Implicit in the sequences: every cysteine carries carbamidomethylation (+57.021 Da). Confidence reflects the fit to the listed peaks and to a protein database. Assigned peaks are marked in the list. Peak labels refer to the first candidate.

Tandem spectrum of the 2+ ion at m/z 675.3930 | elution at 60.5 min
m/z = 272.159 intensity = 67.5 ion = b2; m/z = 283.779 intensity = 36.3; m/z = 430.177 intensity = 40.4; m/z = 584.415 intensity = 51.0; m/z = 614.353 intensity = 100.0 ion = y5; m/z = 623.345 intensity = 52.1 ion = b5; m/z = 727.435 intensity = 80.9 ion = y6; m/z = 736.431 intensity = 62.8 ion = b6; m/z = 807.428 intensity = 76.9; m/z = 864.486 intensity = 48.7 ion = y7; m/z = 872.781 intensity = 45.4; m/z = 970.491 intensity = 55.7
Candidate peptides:
#1 TK(ac)TIHLPEQLK: 85%
#2 other: 15%
Modified residues: acetylation on K2 | Explained intensity: 57% | Bond coverage: 4 of 10 | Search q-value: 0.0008 | From protein: Testis-expressed protein 10 (TEX10, Q9NXF1) | Observed mass: 1348.771 Da | Order not shown by the fragments: T1-K2, T3-I4, P7-K11

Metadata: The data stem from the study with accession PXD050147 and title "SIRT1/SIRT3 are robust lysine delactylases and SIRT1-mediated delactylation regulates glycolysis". In terms of species, the sample is from Homo sapiens. Sample conditions: strain: HepG2; material: cells; health: hepatoblastoma; genotype: wild type; extract: lysine acetylation peptide enrichment (pan anti-Kac). The peptides come from proteins digested with trypsin. Recorded with HCD fragmentation (instrument: Q Exactive HF).